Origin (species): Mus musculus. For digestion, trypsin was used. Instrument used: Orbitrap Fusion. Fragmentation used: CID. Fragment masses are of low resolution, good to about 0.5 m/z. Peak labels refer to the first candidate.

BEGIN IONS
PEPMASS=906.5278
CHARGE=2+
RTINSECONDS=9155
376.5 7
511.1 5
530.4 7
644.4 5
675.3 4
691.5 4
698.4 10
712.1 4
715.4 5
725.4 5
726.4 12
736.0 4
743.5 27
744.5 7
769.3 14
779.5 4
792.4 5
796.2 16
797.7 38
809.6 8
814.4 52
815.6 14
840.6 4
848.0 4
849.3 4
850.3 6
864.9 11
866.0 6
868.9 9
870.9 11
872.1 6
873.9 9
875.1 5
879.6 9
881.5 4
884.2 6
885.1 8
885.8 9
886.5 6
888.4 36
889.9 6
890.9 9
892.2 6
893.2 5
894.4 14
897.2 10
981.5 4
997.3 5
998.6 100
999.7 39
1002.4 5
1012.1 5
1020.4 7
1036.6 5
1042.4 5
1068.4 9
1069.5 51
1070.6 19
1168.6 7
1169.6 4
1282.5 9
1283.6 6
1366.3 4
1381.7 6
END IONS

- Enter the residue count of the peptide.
  15 amino acid residues.

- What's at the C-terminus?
  That is lysine (K).

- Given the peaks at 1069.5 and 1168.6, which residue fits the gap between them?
  The gap amounts to 99.1; the matching residue is valine (V) at residue mass 99.1.

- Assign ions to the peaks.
  998.6	y7
1069.5	y8
1168.6	y9
1282.5	y10
1381.7	y11
530.4	b5
644.4	b6
743.5	b7
814.4	b8
981.5	y7-17
725.4	b7-18
726.4	b7-17
894.4	b9-17
715.4	a7
744.5	b7 iso1
815.6	b8 iso1
999.7	y7 iso1
1070.6	y8 iso1
1169.6	y9 iso1
1283.6	y10 iso1

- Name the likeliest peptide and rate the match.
  SPFVVNVAPPLDLSK[+229.1629]
Estimated confidence: 99%
Alternatives: nothing close